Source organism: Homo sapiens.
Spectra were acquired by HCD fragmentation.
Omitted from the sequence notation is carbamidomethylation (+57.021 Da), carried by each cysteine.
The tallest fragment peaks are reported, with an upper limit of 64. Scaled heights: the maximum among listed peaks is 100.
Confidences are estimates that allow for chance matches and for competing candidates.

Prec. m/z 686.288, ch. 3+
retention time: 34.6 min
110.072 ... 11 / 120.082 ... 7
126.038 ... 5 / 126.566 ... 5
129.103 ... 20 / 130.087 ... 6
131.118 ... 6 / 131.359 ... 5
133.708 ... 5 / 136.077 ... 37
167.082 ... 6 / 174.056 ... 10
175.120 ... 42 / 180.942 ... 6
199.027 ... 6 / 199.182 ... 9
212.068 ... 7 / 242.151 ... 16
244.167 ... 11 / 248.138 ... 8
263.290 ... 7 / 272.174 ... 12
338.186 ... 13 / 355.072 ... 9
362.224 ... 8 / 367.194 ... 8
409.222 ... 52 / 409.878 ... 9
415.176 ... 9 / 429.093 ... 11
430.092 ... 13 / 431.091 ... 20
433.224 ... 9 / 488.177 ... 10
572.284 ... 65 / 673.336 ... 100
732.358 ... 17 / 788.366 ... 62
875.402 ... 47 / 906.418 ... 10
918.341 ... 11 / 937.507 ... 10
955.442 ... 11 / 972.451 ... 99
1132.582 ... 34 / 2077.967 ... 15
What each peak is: 175.120 is y(1) +R, 338.186 is y(2) +Y, 409.222 is y(3) +A, 572.284 is y(4) +Y, 673.336 is y(5) +T, 788.366 is y(6) +D, 875.402 is y(7) +S, 972.451 is y(8) +P, 110.072 is H immonium, 136.077 is Y immonium
Possible identities: {"KCDHWTPCPSDTYAYR": "90%"}
PTMs: only the fixed ones; Monoisotopic mass: 2055.8567 Da; Cleavages seen: 8 of 15; From protein: Protein FAM3B (FAM3B, P58499); Protein positions: 62-77; Order not shown by the fragments: K1-C8